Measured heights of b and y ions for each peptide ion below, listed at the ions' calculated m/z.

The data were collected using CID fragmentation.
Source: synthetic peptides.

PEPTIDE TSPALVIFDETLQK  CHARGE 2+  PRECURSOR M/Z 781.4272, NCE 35
275.171	39	y2
357.177	59	b4
388.255	98	y3
440.724	59	y7(2+)
470.261	98	b5
489.303	157	y4
546.800	39	y9(2+)
569.329	215	b6
603.342	39	y10(2+)
618.346	137	y5
638.861	78	y11(2+)
682.413	215	b7
687.387	999	y12(2+)
733.373	333	y6
829.482	196	b8
880.441	588	y7
944.509	157	b9
993.525	685	y8
1073.551	157	b10
1092.594	431	y9
1174.599	78	b11
1205.678	98	y10
1287.683	59	b12
1373.767	39	y12
1415.742	176	b13

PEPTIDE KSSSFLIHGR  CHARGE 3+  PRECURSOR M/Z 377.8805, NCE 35
185.103	176	y3(2+)
232.140	147	y2
241.645	118	y4(2+)
298.187	44	y5(2+)
325.679	15	b6(2+)
369.199	470	y3
371.722	147	y6(2+)
415.238	59	y7(2+)
450.751	59	b8(2+)
458.754	176	y8(2+)
482.283	235	y4
502.270	999	y9(2+)
537.267	88	b5
595.367	44	y5
650.351	162	b6
763.435	29	b7

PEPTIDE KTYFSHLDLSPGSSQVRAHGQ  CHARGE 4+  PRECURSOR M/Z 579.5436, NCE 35
204.098	54	y2
341.157	27	y3
369.194	81	b9(3+)
375.192	216	y11(3+)
382.690	162	b6(2+)
412.194	27	y4
430.556	54	b11(3+)
439.232	135	b7(2+)
441.731	54	y8(2+)
485.247	54	y9(2+)
496.745	378	b8(2+)
507.584	27	b14(3+)
513.757	135	y10(2+)
517.934	54	y15(3+)
540.282	54	b4
553.287	189	b9(2+)
562.284	999	y11(2+)
568.295	216	y5
592.631	81	y17(3+)
596.803	378	b10(2+)
605.800	621	y12(2+)
627.314	27	b5
635.327	27	b17(3+)
641.654	216	y18(3+)
645.330	27	b11(2+)
662.342	459	y13(2+)
667.363	81	y6
696.008	702	y19(3+)
704.692	162	b19(3+)
719.855	864	y14(2+)
723.699	972	b20(3+)
729.691	918	y20(3+)
764.373	189	b6
776.397	351	y15(2+)
795.422	189	y7
844.927	27	y16(2+)
882.454	27	y8
888.443	54	y17(2+)
988.005	27	b18(2+)
992.484	54	b8
1192.600	27	b10

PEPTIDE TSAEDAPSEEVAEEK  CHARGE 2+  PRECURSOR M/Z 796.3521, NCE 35
276.155	20	y2
389.167	30	b4
405.198	20	y3
476.235	80	y4
504.194	70	b5
575.231	180	b6
666.794	10	y12(2+)
702.312	120	y13(2+)
704.346	50	y6
833.389	20	y7
888.358	20	b9
920.421	40	y8
1017.401	999	b10
1088.511	260	y10
1116.469	50	b11
1187.506	30	b12
1203.538	190	y11
1316.549	40	b13
1332.580	60	y12
1403.617	20	y13
1445.591	20	b14

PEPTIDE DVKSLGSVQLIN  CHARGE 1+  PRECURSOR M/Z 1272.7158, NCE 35
543.314	20	b5
600.335	40	b6
687.367	30	b7
730.409	20	y7
786.436	120	b8
843.493	30	y8
914.494	120	b9
930.525	40	y9
1027.578	280	b10
1058.620	90	y10
1140.662	999	b11
1157.689	240	y11